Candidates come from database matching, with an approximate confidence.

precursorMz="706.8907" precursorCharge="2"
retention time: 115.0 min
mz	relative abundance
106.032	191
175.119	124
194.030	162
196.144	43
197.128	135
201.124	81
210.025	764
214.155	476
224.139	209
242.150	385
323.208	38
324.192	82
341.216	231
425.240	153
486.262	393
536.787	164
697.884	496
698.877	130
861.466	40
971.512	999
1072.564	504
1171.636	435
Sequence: QLVTPDDDLLKR [fairly confident, 90%]
Chemical formula: C61H105N17O21 | Backbone bonds with an ion: 4 of 11 | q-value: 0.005 | Source protein: Universal stress protein family (PP_2648, Q88JK1) | Precursor neutral mass: 1411.767 Da | Order taken from the database: Q1-L2, P5-K11
Labelled peaks: 175.119 is y1 | 971.512 is y8 | 486.262 is y8^2+ | 1072.564 is y9 | 536.787 is y9^2+ | 1171.636 is y10 | 242.150 is b2 | 341.216 is b3 | 224.139 is b2-18 | 323.208 is b3-18 | 324.192 is b3-17 | 425.240 is b4-17 | 214.155 is a2 | 697.884 is precursor-18^2+ | 201.124 is internal-VT

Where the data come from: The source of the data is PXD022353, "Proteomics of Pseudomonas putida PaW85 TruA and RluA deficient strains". Sample species: Pseudomonas putida KT2440. The sample: strain: PaW85 (KT2440 isogenic); material: whole cells; genotype: rluA deletion; medium: M9 glucose + casamino acids; time: mid-log phase. Proteins were proteolysed with trypsin. The experiment used LTQ Orbitrap XL as its mass spectrometer.